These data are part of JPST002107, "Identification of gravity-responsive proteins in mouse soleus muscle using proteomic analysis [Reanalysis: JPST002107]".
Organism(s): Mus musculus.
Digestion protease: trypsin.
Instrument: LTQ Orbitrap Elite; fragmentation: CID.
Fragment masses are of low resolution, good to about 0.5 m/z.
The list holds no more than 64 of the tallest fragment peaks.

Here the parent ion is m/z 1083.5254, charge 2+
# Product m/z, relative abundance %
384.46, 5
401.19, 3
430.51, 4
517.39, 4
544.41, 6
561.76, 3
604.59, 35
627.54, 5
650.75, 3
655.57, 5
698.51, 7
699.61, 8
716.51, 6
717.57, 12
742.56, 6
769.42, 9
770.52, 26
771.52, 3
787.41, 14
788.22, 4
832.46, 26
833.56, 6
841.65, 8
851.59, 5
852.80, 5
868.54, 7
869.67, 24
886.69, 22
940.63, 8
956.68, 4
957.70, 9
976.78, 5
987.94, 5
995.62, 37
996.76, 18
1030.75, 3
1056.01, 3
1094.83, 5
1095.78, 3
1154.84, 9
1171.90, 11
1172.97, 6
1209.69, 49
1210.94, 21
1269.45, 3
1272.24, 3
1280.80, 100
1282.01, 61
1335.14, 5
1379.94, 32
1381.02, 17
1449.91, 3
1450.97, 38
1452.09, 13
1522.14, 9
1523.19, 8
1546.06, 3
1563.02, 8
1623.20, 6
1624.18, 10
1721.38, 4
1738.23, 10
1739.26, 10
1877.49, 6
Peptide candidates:
1. (+57.02)-GTGGVDTAAVADVYDISNIDR (very low, 35%)
2. GTGGVD(+57.02)TAAVADVYDISNIDR (very low, 10%)
3. anything else (low, 55%)
Precursor neutral mass: 2165.036 Da
Matched peaks for the first candidate: 517.39: y4; 544.41: b6; 604.59: y5; 627.54: b7-H2O; 698.51: b8-H2O; 699.61: y6-H2O; 716.51: b8; 717.57: y6; 769.42: b9-H2O; 770.52: b9-NH3; 771.52: b9-NH3 13C; 787.41: b9; 788.22: b9 13C; 832.46: y7; 833.56: y7 13C; 868.54: b10-H2O; 869.67: y16^2+; 886.69: b10; 957.70: b11; 995.62: y8; 996.76: y8 13C; 1094.83: y9; 1095.78: y9 13C; 1171.90: b13; 1172.97: b13 13C; 1209.69: y10; 1280.80: y11; 1379.94: y12; 1381.02: y12 13C; 1449.91: b15; 1450.97: y13; 1452.09: y13 13C; 1522.14: y14; 1523.19: y14 13C; 1563.02: b16; 1623.20: y15; 1738.23: y16; 1739.26: y16 13C